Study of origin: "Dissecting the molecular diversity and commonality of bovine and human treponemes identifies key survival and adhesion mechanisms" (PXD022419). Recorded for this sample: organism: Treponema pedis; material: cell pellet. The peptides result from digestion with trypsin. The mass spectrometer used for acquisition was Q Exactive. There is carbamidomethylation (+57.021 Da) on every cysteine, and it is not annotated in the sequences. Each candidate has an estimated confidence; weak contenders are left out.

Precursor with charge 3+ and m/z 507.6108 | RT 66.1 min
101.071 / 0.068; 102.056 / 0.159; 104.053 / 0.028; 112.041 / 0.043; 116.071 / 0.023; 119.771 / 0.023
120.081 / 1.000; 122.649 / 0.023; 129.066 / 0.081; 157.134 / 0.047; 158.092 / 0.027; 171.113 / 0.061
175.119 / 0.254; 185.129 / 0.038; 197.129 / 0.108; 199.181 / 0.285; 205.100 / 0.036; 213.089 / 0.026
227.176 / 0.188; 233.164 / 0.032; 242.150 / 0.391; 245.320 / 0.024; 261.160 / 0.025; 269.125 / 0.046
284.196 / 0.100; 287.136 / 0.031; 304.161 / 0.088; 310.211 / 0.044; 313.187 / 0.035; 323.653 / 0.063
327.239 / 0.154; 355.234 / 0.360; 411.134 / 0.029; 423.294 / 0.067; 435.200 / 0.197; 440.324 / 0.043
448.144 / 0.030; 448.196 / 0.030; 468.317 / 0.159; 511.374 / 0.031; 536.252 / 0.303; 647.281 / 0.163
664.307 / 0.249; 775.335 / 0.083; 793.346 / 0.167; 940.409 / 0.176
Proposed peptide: ILGAILFEQTMER, 99%
Modifications: none
Precursor mass error: +2.4 ppm
Share of listed intensity explained: 89%
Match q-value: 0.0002
Order not fixed by the main ion series: none
Peaks accounted for:
- 101.071: Q immonium
- 102.056: E immonium
- 104.053: M immonium
- 120.081: F immonium
- 129.066: GA internal
- 157.134: AI-CO internal
- 158.092: y1-NH3
- 171.113: LG internal
- 175.119: y1
- 185.129: AI internal
- 199.181: a2
- 227.176: b2
- 233.164: LF-CO internal
- 242.150: LGA internal
- 261.160: LF internal
- 284.196: b3
- 287.136: y2-NH3
- 304.161: y2
- 323.653: y5-H2O++
- 327.239: a4
- 355.234: b4
- 435.200: y3
- 440.324: a5
- 468.317: b5
- 536.252: y4
- 647.281: y5-NH3
- 664.307: y5
- 775.335: y6-H2O
- 793.346: y6
- 940.409: y7